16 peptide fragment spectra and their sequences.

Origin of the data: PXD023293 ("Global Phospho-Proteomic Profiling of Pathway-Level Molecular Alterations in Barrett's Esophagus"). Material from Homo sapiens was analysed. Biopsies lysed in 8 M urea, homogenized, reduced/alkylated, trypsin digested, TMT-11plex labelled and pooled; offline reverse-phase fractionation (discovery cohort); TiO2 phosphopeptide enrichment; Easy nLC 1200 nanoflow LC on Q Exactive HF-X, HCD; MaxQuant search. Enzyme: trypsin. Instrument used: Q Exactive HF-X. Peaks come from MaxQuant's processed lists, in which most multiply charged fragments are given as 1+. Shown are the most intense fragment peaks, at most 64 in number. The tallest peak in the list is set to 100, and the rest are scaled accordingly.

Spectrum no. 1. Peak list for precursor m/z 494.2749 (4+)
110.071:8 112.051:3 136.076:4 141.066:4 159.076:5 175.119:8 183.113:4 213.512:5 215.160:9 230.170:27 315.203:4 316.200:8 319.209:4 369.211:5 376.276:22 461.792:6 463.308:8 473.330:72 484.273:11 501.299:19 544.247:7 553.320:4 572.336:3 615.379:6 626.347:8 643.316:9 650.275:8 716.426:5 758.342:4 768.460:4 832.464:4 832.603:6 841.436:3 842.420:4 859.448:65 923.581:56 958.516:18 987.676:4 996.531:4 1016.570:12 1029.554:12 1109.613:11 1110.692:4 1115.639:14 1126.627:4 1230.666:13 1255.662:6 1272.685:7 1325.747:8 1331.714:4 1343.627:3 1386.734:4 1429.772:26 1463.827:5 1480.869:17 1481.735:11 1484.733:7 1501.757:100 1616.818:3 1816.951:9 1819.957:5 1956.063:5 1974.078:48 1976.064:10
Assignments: 376.276 y1, 473.330 y2, 1016.570 y7, 1115.639 y8, 1230.666 y9, 1331.714 y10, 501.299 b2, 572.336 b3, 859.448 b6, 958.516 b7, 1029.554 b8, 1272.685 b10, 1386.734 b11, 1501.757 b12, 484.273 b2-NH3, 626.347 b4-NH3, 841.436 b6-H2O, 842.420 b6-NH3, 1255.662 b10-NH3, 1484.733 b12-NH3, 1974.078 precursor, 141.066 internal AS-H2O, 159.076 internal AS, 230.170 cleaved tag
Top hit: (tmt)-RDAATDVASRNDPK(tmt)
How sure: 0.99
Runners-up: n/a

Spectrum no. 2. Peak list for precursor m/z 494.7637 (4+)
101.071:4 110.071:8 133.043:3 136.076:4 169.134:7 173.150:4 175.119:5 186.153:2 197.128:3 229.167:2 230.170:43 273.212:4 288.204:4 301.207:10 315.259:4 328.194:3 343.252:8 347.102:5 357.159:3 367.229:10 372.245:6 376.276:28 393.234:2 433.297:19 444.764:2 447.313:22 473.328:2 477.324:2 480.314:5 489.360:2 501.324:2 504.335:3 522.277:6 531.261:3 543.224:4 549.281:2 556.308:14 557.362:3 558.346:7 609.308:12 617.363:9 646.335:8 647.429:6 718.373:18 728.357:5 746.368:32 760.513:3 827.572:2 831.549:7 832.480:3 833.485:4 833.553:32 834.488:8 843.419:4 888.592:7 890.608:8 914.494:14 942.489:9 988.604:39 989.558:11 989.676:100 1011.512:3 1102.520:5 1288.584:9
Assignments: 376.276 y1, 447.313 y2, 393.234 b1, 522.277 b2, 609.308 b3, 746.368 b4, 843.419 b5, 942.489 b6, 1102.520 b7, 1288.584 b9, 557.362 y3-H2O, 558.346 y3-NH3, 728.357 b4-H2O, 718.373 a4, 914.494 a6, 347.102 internal C(cam)AD, 357.159 internal PVC(cam), 543.224 internal PVC(cam)AD, 101.071 immonium Q, 110.071 immonium H, 133.043 immonium C(cam), 136.076 immonium Y, 230.170 cleaved tag
Top hit: (tmt)-YESHPVC(cam)ADLQAK(tmt)
How sure: 0.99
Runners-up: n/a

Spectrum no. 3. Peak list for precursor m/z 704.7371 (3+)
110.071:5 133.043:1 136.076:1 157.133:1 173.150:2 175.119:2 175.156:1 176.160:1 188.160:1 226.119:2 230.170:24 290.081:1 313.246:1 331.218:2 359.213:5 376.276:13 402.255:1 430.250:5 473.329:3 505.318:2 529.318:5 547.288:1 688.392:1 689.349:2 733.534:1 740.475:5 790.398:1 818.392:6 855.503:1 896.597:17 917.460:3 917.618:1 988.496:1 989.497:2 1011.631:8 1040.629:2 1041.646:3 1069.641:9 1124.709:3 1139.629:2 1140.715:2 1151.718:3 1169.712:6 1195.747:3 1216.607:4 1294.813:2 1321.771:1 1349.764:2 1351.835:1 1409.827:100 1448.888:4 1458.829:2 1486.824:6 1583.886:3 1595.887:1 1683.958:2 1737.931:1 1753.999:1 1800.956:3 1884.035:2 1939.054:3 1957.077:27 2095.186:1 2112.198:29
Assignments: 376.276 y1, 733.534 y2, 896.597 y3, 1011.631 y4, 1124.709 y5, 1195.747 y6, 1294.813 y7, 1583.886 y9, 1753.999 y11, 359.213 b1, 430.250 b2, 529.318 b3, 689.349 b4, 818.392 b5, 917.460 b6, 988.496 b7, 1216.607 b9, 331.218 a1, 402.255 a2, 790.398 a5, 2112.198 precursor, 133.043 immonium C(cam), 136.076 immonium Y, 230.170 cleaved tag
Top hit: (tmt)-EAVC(cam)EVALDYK(tmt)K(tmt)
How sure: 0.99
Runners-up: n/a

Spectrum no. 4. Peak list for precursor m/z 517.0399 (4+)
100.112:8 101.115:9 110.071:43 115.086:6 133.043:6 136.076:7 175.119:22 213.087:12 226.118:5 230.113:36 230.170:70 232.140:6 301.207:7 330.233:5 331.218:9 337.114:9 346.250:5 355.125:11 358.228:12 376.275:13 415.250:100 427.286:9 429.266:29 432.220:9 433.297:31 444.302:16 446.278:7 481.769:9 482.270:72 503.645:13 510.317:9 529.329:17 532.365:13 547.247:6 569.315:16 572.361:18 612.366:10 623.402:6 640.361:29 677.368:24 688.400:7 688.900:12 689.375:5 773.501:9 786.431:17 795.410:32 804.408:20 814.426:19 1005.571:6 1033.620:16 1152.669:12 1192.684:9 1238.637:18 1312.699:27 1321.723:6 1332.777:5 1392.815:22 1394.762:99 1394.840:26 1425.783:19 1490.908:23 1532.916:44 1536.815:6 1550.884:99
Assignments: 175.119 y1, 569.315 y5, 795.410 y7, 1152.669 y8, 1312.699 y9, 1425.783 y10, 358.228 b2, 415.250 b3, 640.361 b5, 1536.815 b11-NH3, 330.233 a2, 612.366 a5, 226.118 internal AGP, 110.071 immonium H, 133.043 immonium C(cam), 230.170 cleaved tag
Top hit: (tmt)-GAGPQLC(cam)K(tmt)PEGLHSR
How sure: 0.98
Runners-up: n/a

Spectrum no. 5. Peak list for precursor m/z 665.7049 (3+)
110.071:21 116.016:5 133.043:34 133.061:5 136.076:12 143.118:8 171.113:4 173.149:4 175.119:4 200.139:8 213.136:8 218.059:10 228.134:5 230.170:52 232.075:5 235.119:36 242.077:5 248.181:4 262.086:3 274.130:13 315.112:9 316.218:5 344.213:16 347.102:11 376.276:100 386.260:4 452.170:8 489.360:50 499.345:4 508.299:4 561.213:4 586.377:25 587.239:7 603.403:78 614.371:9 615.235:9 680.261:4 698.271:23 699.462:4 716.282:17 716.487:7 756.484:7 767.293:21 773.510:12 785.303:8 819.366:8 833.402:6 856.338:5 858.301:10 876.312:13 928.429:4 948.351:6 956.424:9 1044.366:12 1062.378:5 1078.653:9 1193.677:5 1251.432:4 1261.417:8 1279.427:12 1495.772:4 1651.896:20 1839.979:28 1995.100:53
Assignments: 376.276 y1, 1078.653 y5, 1193.677 y6, 1651.896 y10, 344.213 b1, 316.218 a1, 1995.100 precursor, 230.170 cleaved tag
Top hit: (tmt)-NPVFDDEEK(tmt)SK(tmt)
How sure: 0.90
Runners-up: n/a

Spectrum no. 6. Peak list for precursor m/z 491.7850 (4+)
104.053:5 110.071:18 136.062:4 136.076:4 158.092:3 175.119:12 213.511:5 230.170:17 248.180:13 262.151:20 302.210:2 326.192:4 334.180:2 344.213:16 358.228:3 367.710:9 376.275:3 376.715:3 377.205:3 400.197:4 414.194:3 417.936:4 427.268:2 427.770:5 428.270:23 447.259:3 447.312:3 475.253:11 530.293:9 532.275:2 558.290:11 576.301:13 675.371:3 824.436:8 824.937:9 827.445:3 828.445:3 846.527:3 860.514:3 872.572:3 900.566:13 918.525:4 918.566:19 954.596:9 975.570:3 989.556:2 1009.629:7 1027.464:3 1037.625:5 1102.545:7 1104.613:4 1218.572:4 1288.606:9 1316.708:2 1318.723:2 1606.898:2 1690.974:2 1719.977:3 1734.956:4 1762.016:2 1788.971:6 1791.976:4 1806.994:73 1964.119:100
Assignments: 175.119 y1, 302.210 y3^2+, 860.514 y5, 989.556 y6, 1606.898 y9, 358.228 b1, 846.527 b3, 975.570 b4, 1104.613 b5, 158.092 y1-NH3, 1964.119 precursor, 104.053 immonium M, 230.170 cleaved tag
Top hit: (tmt)-QMK(tmt)EEQEK(tmt)AR
How sure: 0.90
Runners-up: n/a

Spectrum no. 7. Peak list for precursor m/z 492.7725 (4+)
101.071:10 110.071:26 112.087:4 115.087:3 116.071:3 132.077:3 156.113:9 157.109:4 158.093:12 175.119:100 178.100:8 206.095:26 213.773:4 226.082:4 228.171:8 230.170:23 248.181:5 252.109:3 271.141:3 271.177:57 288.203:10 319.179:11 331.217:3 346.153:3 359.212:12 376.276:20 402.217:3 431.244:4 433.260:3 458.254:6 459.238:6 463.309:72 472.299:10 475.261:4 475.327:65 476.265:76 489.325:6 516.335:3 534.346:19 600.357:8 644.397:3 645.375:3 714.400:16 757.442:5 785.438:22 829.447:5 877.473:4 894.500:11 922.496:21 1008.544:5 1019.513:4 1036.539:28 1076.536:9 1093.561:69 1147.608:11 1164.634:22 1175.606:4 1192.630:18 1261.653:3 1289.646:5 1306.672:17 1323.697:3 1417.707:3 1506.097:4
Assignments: 376.276 y1, 463.309 y2, 534.346 y3, 359.212 b1, 472.299 b2, 600.357 b3, 714.400 b4, 785.438 b5, 922.496 b6, 1036.539 b7, 1093.561 b8, 1192.630 b9, 1306.672 b10, 516.335 y3-H2O, 644.397 y4-H2O, 645.375 y4-NH3, 1019.513 b7-NH3, 1076.536 b8-NH3, 1175.606 b9-NH3, 1289.646 b10-NH3, 1417.707 b11-NH3, 331.217 a1, 757.442 a5, 894.500 a6, 1008.544 a7, 1164.634 a9, 252.109 internal HN, 271.141 internal NGV, 101.071 immonium Q, 110.071 immonium H, 230.170 cleaved tag
Top hit: (tmt)-ELQNAHNGVNQASK(tmt)
How sure: 0.99
Runners-up: n/a

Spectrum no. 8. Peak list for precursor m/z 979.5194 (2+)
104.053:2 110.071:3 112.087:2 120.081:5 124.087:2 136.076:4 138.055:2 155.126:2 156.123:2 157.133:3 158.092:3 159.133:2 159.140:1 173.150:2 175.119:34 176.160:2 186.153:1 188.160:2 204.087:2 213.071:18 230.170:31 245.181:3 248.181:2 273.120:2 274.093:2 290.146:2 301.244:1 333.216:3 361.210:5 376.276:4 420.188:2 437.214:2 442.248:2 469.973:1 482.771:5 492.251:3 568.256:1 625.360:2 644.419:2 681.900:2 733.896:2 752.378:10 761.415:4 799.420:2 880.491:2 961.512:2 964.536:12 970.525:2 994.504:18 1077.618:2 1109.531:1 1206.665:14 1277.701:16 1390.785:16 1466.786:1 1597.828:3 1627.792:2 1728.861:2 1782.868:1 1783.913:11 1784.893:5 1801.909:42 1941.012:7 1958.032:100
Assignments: 175.119 y1, 290.146 y2, 437.214 y3, 568.256 y4, 752.378 y6, 994.504 y8, 1109.531 y9, 1466.786 y10, 733.896 y10^2+, 1597.828 y11, 799.420 y11^2+, 361.210 b1, 492.251 b2, 964.536 b4, 1077.618 b5, 1206.665 b6, 1277.701 b7, 1390.785 b8, 761.415 b9^2+, 1783.913 b11, 158.092 y1-NH3, 273.120 y2-NH3, 420.188 y3-NH3, 333.216 a1, 1958.032 precursor, 104.053 immonium M, 112.087 immonium R-NH3, 120.081 immonium F, 230.170 cleaved tag
Top hit: (tmt)-MMK(tmt)DLEALMFDR
How sure: 0.99
Runners-up: n/a

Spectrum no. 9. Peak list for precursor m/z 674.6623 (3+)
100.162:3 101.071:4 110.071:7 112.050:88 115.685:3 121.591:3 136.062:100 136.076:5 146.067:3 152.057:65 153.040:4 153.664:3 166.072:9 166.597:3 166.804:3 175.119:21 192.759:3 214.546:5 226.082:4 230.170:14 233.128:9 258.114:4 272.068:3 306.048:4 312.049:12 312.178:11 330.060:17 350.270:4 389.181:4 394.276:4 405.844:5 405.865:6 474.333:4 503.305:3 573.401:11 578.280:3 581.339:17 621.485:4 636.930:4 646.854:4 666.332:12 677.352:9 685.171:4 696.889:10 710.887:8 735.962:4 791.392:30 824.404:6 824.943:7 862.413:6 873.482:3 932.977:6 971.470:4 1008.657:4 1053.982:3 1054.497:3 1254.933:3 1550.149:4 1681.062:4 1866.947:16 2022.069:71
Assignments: 175.119 y1, 312.178 y2, 666.332 y5, 824.404 y7, 971.470 y8, 578.280 b3, 677.352 b4, 791.392 b5, 101.071 immonium Q, 110.071 immonium H, 230.170 cleaved tag
Top hit: (tmt)-SC(cam)TVNIM(ox)FGTPQEHR
How sure: 0.90
Runners-up: n/a

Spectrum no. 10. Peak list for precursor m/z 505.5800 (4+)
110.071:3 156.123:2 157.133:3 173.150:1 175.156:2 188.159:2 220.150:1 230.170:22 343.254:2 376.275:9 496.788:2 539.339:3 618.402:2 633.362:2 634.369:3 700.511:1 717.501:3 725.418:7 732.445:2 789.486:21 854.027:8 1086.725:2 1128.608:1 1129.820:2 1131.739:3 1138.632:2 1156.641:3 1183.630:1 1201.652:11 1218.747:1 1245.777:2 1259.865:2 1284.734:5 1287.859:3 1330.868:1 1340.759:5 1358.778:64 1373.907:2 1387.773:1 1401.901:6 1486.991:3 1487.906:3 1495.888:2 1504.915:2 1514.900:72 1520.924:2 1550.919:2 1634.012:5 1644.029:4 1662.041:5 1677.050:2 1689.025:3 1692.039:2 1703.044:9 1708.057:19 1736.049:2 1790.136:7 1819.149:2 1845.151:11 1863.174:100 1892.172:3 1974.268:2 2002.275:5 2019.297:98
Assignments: 376.275 y1, 618.402 y3, 732.445 y4, 1218.747 y6, 1677.050 y8, 343.254 b1, 700.511 b2, 1287.859 b5, 1401.901 b6, 1644.029 b8, 1259.865 a5, 1373.907 a6, 2019.297 precursor, 230.170 cleaved tag
Top hit: (tmt)-LK(tmt)TK(tmt)ENLEK(tmt)
How sure: 0.90
Runners-up: n/a

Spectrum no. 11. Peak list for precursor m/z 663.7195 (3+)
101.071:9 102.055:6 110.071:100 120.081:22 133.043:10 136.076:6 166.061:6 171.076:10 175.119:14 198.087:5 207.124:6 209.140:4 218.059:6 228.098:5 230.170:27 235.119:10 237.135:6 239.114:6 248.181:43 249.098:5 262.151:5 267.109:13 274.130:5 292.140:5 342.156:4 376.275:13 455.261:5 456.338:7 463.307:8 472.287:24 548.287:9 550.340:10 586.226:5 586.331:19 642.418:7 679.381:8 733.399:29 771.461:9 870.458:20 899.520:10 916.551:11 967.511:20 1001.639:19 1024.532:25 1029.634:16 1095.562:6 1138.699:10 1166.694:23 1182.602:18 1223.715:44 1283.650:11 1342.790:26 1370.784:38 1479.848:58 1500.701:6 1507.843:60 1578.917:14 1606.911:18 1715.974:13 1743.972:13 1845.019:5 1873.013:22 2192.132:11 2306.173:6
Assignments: 376.275 y1, 463.307 y2, 550.340 y3, 679.381 y4, 456.338 b2, 642.418 b3, 771.461 b4, 899.520 b5, 101.071 immonium Q, 102.055 immonium E, 230.170 cleaved tag
Top hit: (tmt)-LLWEQLQGLESSK(tmt)
How sure: 0.90
Runners-up: n/a

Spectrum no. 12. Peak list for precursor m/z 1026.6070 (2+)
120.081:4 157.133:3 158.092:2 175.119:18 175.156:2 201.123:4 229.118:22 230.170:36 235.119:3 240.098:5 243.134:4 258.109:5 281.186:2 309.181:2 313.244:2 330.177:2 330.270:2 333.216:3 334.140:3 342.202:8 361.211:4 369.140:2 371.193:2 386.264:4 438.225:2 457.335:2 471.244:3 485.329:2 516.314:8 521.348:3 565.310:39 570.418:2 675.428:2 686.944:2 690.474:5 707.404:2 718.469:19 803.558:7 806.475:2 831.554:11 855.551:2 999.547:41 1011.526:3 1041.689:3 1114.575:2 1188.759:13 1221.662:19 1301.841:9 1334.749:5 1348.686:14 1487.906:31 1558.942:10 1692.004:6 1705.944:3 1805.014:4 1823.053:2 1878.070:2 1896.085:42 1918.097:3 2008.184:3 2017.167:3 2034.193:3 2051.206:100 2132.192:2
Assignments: 175.119 y1, 565.310 y5, 1011.526 y9, 1221.662 y11, 1334.749 y12, 1692.004 y13, 361.211 b1, 718.469 b2, 831.554 b3, 1041.689 b5, 1188.759 b6, 1301.841 b7, 686.944 b8^2+, 1487.906 b9, 1558.942 b10, 158.092 y1-NH3, 330.177 y3-NH3, 333.216 a1, 690.474 a2, 803.558 a3, 258.109 internal ADA, 334.140 internal DAF, 371.193 internal IADA, 120.081 immonium F, 230.170 cleaved tag
Top hit: (tmt)-MK(tmt)LPIFIADAFTAR
How sure: 0.99
Runners-up: n/a

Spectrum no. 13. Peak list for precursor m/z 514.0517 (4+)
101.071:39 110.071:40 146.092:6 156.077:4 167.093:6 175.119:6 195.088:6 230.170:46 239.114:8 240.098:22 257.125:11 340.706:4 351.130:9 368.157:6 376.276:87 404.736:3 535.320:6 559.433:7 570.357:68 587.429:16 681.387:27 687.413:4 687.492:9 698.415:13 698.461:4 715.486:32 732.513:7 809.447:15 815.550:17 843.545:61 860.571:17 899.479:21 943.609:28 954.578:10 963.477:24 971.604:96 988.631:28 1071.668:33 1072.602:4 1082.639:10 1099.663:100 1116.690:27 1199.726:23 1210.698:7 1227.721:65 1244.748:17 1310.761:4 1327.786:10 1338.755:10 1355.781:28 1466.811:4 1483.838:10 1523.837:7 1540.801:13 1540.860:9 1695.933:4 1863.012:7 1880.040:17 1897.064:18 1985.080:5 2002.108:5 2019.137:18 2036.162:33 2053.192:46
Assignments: 376.276 y1, 570.357 y3, 698.415 y4, 587.429 b1, 715.486 b2, 843.545 b3, 971.604 b4, 1099.663 b5, 1227.721 b6, 1355.781 b7, 1483.838 b8, 1540.860 b9, 681.387 y4-NH3, 809.447 y5-NH3, 698.461 b2-NH3, 954.578 b4-NH3, 1082.639 b5-NH3, 1210.698 b6-NH3, 1338.755 b7-NH3, 1466.811 b8-NH3, 1523.837 b9-NH3, 559.433 a1, 687.492 a2, 815.550 a3, 943.609 a4, 1071.668 a5, 1199.726 a6, 1327.786 a7, 2053.192 precursor, 167.093 internal GH-CO, 195.088 internal GH, 257.125 internal QQ, 101.071 immonium Q, 110.071 immonium H, 230.170 cleaved tag
Top hit: (tmt)-K(tmt)QQQQQQQGHK(tmt)
How sure: 0.99
Runners-up: n/a

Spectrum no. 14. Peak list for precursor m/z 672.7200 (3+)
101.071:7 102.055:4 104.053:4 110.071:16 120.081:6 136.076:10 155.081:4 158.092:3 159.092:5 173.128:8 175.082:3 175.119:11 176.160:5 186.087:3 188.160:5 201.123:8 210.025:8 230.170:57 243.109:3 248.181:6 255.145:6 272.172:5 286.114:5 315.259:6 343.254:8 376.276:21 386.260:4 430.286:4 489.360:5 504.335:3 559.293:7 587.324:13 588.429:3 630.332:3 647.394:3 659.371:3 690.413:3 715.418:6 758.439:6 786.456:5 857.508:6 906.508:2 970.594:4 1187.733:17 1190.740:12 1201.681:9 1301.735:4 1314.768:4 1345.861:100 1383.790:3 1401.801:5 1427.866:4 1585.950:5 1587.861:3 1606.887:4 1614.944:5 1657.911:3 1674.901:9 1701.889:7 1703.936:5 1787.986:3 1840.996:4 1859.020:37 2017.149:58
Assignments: 175.119 y1, 272.172 y2, 1301.735 y9, 343.254 b1, 430.286 b2, 715.418 b5, 786.456 b6, 1427.866 b10, 158.092 y1-NH3, 255.145 y2-NH3, 315.259 a1, 101.071 immonium Q, 102.055 immonium E, 104.053 immonium M, 159.092 immonium W, 230.170 cleaved tag
Top hit: (tmt)-LSVGEAVQK(tmt)GWMPR
How sure: 0.90
Runners-up: n/a

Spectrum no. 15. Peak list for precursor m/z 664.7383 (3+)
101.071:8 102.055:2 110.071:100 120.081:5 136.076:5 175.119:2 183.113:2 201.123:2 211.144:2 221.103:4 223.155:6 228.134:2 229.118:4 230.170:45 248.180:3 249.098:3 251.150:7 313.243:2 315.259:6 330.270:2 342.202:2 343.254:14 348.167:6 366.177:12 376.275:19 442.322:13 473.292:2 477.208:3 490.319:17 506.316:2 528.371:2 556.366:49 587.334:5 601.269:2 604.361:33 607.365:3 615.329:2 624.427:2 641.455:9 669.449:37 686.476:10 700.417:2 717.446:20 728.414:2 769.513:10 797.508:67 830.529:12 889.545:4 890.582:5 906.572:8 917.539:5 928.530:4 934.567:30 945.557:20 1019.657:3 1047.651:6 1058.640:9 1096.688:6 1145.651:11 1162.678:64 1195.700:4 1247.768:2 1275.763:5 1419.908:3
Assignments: 376.275 y1, 490.319 y2, 604.361 y3, 717.446 y4, 830.529 y5, 945.557 y6, 1058.640 y7, 1195.700 y8, 343.254 b1, 442.322 b2, 556.366 b3, 669.449 b4, 797.508 b5, 934.567 b6, 1047.651 b7, 1162.678 b8, 1275.763 b9, 473.292 y2-NH3, 587.334 y3-NH3, 700.417 y4-NH3, 928.530 y6-NH3, 917.539 b6-NH3, 1145.651 b8-NH3, 315.259 a1, 528.371 a3, 641.455 a4, 769.513 a5, 906.572 a6, 1019.657 a7, 1247.768 a9, 201.123 internal LD-CO, 223.155 internal HL-CO, 228.134 internal NL, 229.118 internal LD, 251.150 internal HL, 342.202 internal LDL, 366.177 internal HLD, 101.071 immonium Q, 110.071 immonium H, 230.170 cleaved tag
Top hit: (tmt)-LVNLQHLDLLNNK(tmt)
How sure: 0.99
Runners-up: n/a

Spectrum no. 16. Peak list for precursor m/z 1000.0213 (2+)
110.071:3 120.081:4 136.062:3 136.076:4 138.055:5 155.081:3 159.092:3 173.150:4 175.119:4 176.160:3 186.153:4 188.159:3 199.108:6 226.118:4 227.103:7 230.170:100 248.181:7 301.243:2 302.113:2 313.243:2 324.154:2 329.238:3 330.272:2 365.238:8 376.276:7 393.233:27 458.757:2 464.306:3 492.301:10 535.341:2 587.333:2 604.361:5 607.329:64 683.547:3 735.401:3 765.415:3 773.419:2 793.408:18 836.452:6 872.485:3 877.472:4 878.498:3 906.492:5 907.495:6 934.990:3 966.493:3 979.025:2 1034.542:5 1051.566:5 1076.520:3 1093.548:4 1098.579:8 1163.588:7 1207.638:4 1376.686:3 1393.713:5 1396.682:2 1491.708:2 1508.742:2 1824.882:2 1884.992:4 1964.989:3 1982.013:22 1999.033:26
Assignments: 604.361 y3, 735.401 y4, 836.452 y5, 1093.548 y7, 393.233 b1, 492.301 b2, 607.329 b3, 793.408 b4, 906.492 b5, 1034.542 b6, 1163.588 b7, 587.333 y3-NH3, 1076.520 y7-NH3, 365.238 a1, 464.306 a2, 765.415 a4, 878.498 a5, 1999.033 precursor, 136.076 immonium Y, 159.092 immonium W, 230.170 cleaved tag
Top hit: (tmt)-YVDWIQETMK(tmt)NN
How sure: 0.99
Runners-up: n/a